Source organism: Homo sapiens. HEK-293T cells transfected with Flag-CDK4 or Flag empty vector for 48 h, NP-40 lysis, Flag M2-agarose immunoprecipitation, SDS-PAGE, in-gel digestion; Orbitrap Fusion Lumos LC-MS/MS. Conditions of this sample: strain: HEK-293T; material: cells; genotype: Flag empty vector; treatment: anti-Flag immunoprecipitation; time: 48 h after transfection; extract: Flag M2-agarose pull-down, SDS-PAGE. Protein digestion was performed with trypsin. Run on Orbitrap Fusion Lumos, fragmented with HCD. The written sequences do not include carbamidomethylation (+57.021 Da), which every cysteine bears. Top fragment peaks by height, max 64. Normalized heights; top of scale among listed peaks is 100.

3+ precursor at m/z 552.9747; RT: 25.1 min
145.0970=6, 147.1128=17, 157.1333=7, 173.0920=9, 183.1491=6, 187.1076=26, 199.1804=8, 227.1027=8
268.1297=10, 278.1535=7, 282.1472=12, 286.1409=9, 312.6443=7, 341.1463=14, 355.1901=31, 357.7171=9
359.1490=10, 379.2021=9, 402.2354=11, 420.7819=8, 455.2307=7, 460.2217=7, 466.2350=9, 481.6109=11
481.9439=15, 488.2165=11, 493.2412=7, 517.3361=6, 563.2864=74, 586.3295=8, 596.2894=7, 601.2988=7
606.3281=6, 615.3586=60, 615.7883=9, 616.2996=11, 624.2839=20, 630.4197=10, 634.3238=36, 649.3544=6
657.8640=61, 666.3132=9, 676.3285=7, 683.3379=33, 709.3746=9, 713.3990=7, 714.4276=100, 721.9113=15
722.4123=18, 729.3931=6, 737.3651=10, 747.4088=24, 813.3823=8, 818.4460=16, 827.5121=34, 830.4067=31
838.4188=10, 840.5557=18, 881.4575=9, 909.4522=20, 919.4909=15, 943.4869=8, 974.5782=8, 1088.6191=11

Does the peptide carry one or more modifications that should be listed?
No, none.

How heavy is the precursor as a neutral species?
The value is 1655.902 Da, the product of (m/z − 1.00728) and 3.

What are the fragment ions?
147.1128	y1+
187.1076	a2+
227.1027	int. PE
341.1463	int. PEN
357.7171	y7++
402.2354	y4+
481.6109	y13+++
481.9439	y13+++ isotope
488.2165	int. PENF
601.2988	int. PENFL
615.3586	y6+
649.3544	y12-NH3++
657.8640	y12++
666.3132	b6-NH3+
683.3379	b6+
713.3990	y13-NH3++
714.4276	y7+
721.9113	y13++
722.4123	y13++ isotope
813.3823	b7-NH3+
827.5121	y8+
830.4067	b7+
943.4869	b8+
974.5782	y9+
1088.6191	y10+

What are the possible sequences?
DVKPENFLVGRPGTK [99%]